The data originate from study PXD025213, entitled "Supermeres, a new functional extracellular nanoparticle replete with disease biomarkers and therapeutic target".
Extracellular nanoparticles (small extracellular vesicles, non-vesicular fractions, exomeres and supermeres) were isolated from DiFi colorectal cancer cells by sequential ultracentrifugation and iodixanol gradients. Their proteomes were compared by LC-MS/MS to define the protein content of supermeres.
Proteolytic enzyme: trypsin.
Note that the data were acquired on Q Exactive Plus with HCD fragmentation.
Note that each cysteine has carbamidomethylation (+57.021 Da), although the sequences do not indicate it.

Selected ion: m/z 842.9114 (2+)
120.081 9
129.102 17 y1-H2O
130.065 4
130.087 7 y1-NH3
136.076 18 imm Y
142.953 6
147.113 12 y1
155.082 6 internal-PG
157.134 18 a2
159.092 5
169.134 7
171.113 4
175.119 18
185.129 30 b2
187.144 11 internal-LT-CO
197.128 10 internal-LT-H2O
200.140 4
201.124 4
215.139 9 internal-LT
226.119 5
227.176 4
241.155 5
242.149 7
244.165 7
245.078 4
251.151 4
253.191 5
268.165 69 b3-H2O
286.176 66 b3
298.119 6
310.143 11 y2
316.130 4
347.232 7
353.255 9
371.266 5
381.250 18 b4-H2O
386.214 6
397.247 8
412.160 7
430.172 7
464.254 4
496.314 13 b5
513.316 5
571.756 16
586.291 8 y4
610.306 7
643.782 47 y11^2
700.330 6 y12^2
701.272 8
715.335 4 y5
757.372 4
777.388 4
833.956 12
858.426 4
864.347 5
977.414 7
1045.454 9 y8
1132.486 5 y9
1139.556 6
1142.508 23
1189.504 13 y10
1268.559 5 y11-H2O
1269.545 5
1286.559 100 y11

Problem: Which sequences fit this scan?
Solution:
- ALTLPGSSENEYIM(diox)K	strong

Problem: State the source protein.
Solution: Exportin-2 (CSE1L, P55060), residues 560 to 574.

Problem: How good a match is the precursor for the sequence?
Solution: m/z calculated: 842.9086. Resulting error: +3.4 ppm.

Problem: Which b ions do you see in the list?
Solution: b2, b3 and b5.